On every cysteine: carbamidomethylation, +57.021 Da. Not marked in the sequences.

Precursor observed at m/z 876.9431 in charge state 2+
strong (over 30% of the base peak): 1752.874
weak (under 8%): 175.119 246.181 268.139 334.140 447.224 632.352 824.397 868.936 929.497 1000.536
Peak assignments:
ion	m/z
y(1) +R	175.119
y(7)	929.497
y(8) +A	1000.536
b(2) +(-17.03)-QR	268.139
b(7)	824.397
parent	1752.874
First choice: (-17.03)-QREINEAWQQLQAR
Probability correct: 0.90
Molecular formula: C75H117N25O24
Monoisotopic mass: 1751.8703 Da
Explained intensity: 93%
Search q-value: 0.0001
Order taken from the database: Q1-R2, E3-E6, W8-A13

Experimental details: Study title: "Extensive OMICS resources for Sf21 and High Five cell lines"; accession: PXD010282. The study covers Spodoptera frugiperda and Trichoplusia ni. The digesting enzyme was trypsin. Peaks come from MaxQuant's processed lists, in which most multiply charged fragments are given as 1+.